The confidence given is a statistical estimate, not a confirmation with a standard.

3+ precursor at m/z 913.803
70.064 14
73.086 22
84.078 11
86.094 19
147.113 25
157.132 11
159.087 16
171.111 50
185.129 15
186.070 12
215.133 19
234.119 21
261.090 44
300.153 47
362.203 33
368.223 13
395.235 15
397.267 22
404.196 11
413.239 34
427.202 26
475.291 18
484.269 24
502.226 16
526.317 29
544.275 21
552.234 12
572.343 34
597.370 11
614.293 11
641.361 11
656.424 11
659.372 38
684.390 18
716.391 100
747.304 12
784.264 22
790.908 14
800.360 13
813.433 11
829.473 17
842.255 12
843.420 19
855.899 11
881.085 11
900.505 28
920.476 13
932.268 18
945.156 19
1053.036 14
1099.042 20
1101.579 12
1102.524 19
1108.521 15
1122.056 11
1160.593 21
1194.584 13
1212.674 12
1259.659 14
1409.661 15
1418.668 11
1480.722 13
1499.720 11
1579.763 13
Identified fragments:
716.39: y7
171.11: b2
300.15: b3
261.09: internal-ME
659.37: y6
572.34: y5
413.24: b4
362.20: y3
526.32: b5
900.51: y9
147.11: y1
1160.59: y11
1099.04: y21-NH3++
86.09: immonium L/I
475.29: y4
684.39: b7
829.47: y8
395.24: b4-H2O
185.13: internal-IA
70.06: immonium P
1259.66: y12
1480.72: b14
813.43: b8
157.13: internal-IA-CO
597.37: b6
641.36: y6-H2O
Best hit: GIELIASENFTSFAVMEALGSPLTNK
Estimated probability: 99%
Competing matches: none in contention
Molecular formula: C122H195N29O40S; Calculated mass: 2738.3837 Da; Share of listed intensity explained: 54%; Bond coverage: 17 of 25; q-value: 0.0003; Protein match: Serine hydroxymethyltransferase (L484_026837, W9RUJ2)

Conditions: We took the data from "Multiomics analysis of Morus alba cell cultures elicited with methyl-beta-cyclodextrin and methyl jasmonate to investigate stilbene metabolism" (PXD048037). Sampled organism(s): Morus alba. Recorded for this sample: material: suspension culture cells; extract: total protein, phenol extraction, tryptic digest. Digestion protease: trypsin. Instrument: 6550 iFunnel Q-TOF LC/MS, CID.